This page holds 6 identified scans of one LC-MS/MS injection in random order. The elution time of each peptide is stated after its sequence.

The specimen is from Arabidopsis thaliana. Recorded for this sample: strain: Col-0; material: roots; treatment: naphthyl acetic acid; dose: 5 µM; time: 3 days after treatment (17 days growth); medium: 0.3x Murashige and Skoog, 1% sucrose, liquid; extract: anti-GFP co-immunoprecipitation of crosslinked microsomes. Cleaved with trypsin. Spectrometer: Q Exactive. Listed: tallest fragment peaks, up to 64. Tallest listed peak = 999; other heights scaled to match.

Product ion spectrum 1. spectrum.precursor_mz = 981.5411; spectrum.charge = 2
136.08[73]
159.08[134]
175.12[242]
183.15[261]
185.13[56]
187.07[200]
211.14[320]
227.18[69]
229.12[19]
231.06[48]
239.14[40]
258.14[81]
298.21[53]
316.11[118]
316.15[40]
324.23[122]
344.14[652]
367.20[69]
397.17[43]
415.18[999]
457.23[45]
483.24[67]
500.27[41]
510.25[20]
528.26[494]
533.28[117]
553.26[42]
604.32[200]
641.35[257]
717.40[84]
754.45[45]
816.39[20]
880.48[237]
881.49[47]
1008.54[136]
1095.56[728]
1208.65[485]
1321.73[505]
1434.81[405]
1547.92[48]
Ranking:
1. DDIAIILLSQYIANMIR - 99%
Fragment assignments: 175.12 is y1; 533.28 is y4; 604.32 is y5; 880.48 is y7; 1008.54 is y8; 1095.56 is y9; 1208.65 is y10; 1321.73 is y11; 1434.81 is y12; 231.06 is b2; 344.14 is b3; 415.18 is b4; 528.26 is b5; 641.35 is b6; 397.17 is b4-H2O; 510.25 is b5-H2O; 316.15 is a3; 500.27 is a5; 185.13 is IA internal; 227.18 is II internal; 229.12 is DI internal; 298.21 is IAI internal; 136.08 is imm Y
Recorded at 104.0 min

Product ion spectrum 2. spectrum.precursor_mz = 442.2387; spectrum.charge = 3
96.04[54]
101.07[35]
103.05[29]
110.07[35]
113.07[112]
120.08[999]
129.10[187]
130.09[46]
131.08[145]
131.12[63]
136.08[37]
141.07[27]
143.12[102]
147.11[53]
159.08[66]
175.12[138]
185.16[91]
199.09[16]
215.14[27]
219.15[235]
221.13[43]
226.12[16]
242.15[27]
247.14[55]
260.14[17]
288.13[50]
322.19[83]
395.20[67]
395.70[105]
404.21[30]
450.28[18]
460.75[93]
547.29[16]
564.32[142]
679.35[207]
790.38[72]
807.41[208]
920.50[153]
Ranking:
1. GTFVLQDNKFR - 99%
Fragment assignments: 175.12 is y1; 322.19 is y2; 450.28 is y3; 564.32 is y4; 679.35 is y5; 807.41 is y6; 404.21 is y6 2+; 920.50 is y7; 460.75 is y7 2+; 159.08 is b2; 547.29 is y4-NH3; 790.38 is y6-NH3; 395.20 is y6-H2O 2+; 395.70 is y6-NH3 2+; 141.07 is b2-H2O; 288.13 is b3-H2O; 131.08 is a2; 219.15 is FV-CO internal; 242.15 is LQ internal; 247.14 is FV internal; 101.07 is imm Q; 120.08 is imm F
Recorded at 43.3 min

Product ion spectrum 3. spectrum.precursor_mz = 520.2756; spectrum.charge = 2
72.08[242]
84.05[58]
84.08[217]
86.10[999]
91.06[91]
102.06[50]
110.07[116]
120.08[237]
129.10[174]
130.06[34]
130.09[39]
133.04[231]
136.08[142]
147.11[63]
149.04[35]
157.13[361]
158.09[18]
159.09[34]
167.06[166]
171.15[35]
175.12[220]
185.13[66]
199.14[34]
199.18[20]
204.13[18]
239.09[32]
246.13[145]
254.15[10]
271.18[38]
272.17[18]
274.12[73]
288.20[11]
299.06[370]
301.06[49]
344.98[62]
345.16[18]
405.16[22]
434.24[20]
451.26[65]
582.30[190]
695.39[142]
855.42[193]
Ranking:
1. ALC[+57.0215]LMYLR - 99%
Fragment assignments: 175.12 is y1; 288.20 is y2; 451.26 is y3; 582.30 is y4; 695.39 is y5; 855.42 is y6; 185.13 is b2; 345.16 is b3; 158.09 is y1-NH3; 271.18 is y2-NH3; 434.24 is y3-NH3; 157.13 is a2; 246.13 is LC[+57.0215]-CO internal; 274.12 is LC[+57.0215] internal; 405.16 is C[+57.0215]LM internal; 86.10 is imm L/I; 133.04 is imm C(cam); 136.08 is imm Y
Recorded at 61.6 min

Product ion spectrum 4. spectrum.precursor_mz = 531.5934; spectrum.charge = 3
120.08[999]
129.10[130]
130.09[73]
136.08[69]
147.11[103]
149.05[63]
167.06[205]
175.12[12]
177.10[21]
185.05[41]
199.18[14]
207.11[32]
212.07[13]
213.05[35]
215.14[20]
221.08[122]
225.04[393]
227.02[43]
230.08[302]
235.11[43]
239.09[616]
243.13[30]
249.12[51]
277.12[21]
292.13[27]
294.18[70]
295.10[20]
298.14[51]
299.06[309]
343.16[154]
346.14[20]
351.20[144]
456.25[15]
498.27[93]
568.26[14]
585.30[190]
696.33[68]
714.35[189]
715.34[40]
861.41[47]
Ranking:
1. DNILEFFESFGFK - 99%
Fragment assignments: 147.11 is y1; 294.18 is y2; 351.20 is y3; 498.27 is y4; 585.30 is y5; 714.35 is y6; 861.41 is y7; 230.08 is b2; 343.16 is b3; 456.25 is b4; 129.10 is y1-H2O; 130.09 is y1-NH3; 696.33 is y6-H2O; 212.07 is b2-H2O; 213.05 is b2-NH3; 568.26 is b5-NH3; 207.11 is SF-CO internal; 215.14 is LE-CO internal; 235.11 is SF internal; 243.13 is LE internal; 249.12 is EF-CO internal; 277.12 is EF internal; 292.13 is SFG internal; 120.08 is imm F
Recorded at 99.7 min

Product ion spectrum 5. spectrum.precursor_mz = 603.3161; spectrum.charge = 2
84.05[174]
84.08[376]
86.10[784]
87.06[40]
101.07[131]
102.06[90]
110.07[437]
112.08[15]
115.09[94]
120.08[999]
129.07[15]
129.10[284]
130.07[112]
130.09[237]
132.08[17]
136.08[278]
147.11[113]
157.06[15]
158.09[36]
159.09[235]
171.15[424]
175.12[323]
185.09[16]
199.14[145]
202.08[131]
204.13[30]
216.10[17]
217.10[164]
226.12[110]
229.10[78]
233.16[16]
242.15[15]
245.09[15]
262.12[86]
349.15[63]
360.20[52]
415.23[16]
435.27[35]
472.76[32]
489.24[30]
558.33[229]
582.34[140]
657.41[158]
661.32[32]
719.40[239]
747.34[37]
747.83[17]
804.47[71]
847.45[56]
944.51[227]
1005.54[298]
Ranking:
1. FNPQHFLFR - 99%
Fragment assignments: 175.12 is y1; 435.27 is y3; 582.34 is y4; 719.40 is y5; 360.20 is y5 2+; 847.45 is y6; 944.51 is y7; 472.76 is y7 2+; 262.12 is b2; 158.09 is y1-NH3; 245.09 is b2-NH3; 226.12 is PQ internal; 84.05 is imm Q-NH3; 86.10 is imm L/I; 87.06 is imm N; 101.07 is imm Q; 110.07 is imm H; 120.08 is imm F
Probable co-eluting peptide: VVSNFVAQALR (2+, m/z 602.35): 199.14 is b2; 558.33 is y5; 657.41 is y6; 804.47 is y7; 1005.54 is y9
Recorded at 55.4 min

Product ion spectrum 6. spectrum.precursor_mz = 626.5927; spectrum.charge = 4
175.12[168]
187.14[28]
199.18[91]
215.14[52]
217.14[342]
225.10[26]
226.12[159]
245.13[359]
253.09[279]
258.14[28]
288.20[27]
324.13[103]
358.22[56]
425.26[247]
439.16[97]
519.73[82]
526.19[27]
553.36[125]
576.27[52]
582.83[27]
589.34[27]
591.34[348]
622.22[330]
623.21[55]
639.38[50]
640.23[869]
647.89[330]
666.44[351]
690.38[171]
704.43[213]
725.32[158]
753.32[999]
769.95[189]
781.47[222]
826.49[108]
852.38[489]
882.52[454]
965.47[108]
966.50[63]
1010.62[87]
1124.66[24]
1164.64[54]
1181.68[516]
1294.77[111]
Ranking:
1. DHADSNIVIMLIGNKTDLKHLR - 99%
Fragment assignments: 175.12 is y1; 288.20 is y2; 425.26 is y3; 553.36 is y4; 666.44 is y5; 781.47 is y6; 882.52 is y7; 1010.62 is y8; 1124.66 is y9; 1181.68 is y10; 591.34 is y10 2+; 1294.77 is y11; 647.89 is y11 2+; 704.43 is y12 2+; 769.95 is y13 2+; 826.49 is y14 2+; 253.09 is b2; 324.13 is b3; 439.16 is b4; 526.19 is b5; 640.23 is b6; 753.32 is b7; 852.38 is b8; 965.47 is b9; 1164.64 is y10-NH3; 582.83 is y10-NH3 2+; 639.38 is y11-NH3 2+; 622.22 is b6-H2O; 623.21 is b6-NH3; 225.10 is a2; 725.32 is a7; 217.14 is IM-CO internal; 245.13 is IM internal; 358.22 is IML internal
Recorded at 64.6 min